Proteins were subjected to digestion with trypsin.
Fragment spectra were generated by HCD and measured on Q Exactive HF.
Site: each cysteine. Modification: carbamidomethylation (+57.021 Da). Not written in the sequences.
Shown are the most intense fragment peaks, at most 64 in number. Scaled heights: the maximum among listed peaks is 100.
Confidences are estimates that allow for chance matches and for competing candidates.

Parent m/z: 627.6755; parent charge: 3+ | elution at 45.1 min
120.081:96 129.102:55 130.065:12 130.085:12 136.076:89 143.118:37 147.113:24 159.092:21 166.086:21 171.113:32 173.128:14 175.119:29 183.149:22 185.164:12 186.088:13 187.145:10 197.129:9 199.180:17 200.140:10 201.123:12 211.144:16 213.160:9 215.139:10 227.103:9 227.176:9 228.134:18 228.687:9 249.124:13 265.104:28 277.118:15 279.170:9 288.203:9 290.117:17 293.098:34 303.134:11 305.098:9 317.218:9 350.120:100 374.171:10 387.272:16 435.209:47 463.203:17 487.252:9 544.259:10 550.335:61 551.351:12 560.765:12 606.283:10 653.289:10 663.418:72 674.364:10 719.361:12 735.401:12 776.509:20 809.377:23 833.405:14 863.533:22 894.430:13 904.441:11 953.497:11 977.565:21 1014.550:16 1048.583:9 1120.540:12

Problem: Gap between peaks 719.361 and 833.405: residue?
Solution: Gap of 114.044 observed, consistent with residue mass 114.043 for asparagine (N).

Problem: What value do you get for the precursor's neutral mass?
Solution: Applying (m/z − 1.00728) × 3 yields 1880.005 Da.

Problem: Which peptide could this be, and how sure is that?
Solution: APHWNINANSLLYVIR 0.99

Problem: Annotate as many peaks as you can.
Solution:
175.119: y1
288.203: y2
387.272: y3
550.335: y4
663.418: y5
776.509: y6
863.533: y7
606.283: b5
719.361: b6
833.405: b7
904.441: b8
544.259: b10-H2O²⁺
136.076: immonium Y
159.092: immonium W

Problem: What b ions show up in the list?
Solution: b5, b6, b7 and b8.